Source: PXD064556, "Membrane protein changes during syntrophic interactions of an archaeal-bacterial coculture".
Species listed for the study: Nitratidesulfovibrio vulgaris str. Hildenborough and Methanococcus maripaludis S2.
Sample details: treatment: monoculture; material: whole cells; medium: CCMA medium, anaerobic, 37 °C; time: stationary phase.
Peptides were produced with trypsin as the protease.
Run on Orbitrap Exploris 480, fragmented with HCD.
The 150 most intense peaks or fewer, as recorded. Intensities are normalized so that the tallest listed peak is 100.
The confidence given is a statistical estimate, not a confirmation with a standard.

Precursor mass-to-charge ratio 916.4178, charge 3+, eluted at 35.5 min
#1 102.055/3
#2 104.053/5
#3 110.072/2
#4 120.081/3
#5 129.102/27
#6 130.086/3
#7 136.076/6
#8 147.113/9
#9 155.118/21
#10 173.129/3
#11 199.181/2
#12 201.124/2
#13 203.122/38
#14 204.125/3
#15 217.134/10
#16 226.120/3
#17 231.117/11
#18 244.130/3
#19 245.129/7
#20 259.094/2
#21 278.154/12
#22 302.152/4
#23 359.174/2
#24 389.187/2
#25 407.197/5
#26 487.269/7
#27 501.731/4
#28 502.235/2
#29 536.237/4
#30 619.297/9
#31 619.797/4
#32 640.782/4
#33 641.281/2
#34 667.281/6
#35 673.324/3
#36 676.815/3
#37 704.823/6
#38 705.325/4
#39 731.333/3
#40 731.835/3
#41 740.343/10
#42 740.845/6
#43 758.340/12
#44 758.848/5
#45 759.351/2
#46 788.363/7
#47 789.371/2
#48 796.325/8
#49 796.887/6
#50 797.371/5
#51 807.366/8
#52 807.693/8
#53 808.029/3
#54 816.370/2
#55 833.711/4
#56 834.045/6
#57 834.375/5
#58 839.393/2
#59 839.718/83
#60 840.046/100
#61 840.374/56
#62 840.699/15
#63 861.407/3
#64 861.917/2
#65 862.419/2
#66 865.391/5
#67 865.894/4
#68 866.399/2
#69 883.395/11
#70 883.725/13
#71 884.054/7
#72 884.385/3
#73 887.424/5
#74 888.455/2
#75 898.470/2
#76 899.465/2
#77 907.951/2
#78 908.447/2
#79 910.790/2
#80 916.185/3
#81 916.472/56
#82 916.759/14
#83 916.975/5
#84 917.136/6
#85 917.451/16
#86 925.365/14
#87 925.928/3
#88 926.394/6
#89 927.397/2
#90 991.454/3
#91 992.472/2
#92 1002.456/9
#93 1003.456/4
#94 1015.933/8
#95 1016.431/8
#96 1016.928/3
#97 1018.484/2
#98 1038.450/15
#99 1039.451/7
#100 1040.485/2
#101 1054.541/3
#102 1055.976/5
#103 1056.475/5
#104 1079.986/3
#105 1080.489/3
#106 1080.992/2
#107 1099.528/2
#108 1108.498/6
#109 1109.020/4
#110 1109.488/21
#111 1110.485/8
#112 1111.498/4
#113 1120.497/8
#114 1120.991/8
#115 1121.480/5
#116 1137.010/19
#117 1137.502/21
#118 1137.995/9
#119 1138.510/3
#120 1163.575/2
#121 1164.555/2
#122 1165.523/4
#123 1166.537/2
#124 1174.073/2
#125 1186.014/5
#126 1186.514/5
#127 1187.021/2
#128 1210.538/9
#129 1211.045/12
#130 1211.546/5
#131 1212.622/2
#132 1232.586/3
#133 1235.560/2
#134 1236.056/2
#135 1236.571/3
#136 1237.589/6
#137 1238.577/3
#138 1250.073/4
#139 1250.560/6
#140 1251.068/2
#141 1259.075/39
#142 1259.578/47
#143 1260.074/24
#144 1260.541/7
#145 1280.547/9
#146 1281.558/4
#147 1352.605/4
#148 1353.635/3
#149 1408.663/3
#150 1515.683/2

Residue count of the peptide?
Its length is 24 residues.

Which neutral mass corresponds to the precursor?
(m/z − 1.00728) × 3 = 2746.232 Da.

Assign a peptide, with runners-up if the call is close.
VMPFGGKGEDVDYDKALEEMEEMK 99%

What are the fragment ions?
102.055	imm. E
104.053	imm. M
120.081	imm. F
129.102	y1-18
130.086	y1-17
136.076	imm. Y
147.113	y1
203.122	a2
204.125	a2 iso1
217.134	int PF-28
231.117	b2
244.130	int DK
245.129	int PF
259.094	int EE
278.154	y2
302.152	int PFG
359.174	int PFGG
389.187	y3-18
407.197	y3
487.269	int PFGGK
536.237	y4
619.297	y10^2+
619.797	y10^2+ iso1
667.281	y5
676.815	y11^2+
758.340	y12^2+
758.848	y12^2+ iso1
759.351	y12^2+ iso2
796.325	y6
807.366	y21^3+
807.693	y21^3+ iso1
808.029	y21^3+ iso2
839.718	y22^3+
840.046	y22^3+ iso1
840.374	y22^3+ iso2
865.391	y14^2+
865.894	y14^2+ iso1
866.399	y14^2+ iso2
883.395	y23^3+
883.725	y23^3+ iso1
884.054	y23^3+ iso2
884.385	y23^3+ iso3
925.365	y7
1015.933	y17^2+
1016.431	y17^2+ iso1
1016.928	y17^2+ iso2
1018.484	b10
1038.450	y8
1039.451	y8 iso1
1079.986	y18^2+
1080.489	y18^2+ iso1
1080.992	y18^2+ iso2
1099.528	b11-18
1108.498	y19^2+
1109.488	y9
1110.485	y9 iso1
1111.498	y9 iso2
1137.010	y20^2+
1137.502	y20^2+ iso1
1137.995	y20^2+ iso2
1210.538	y21^2+
1211.045	y21^2+ iso1
1211.546	y21^2+ iso2
1232.586	b12
1235.560	b22^2+
1236.056	b22^2+ iso1
1237.589	y10
1250.073	y22-18^2+
1259.075	y22^2+
1259.578	y22^2+ iso1
1260.074	y22^2+ iso2
1352.605	y11
1515.683	y12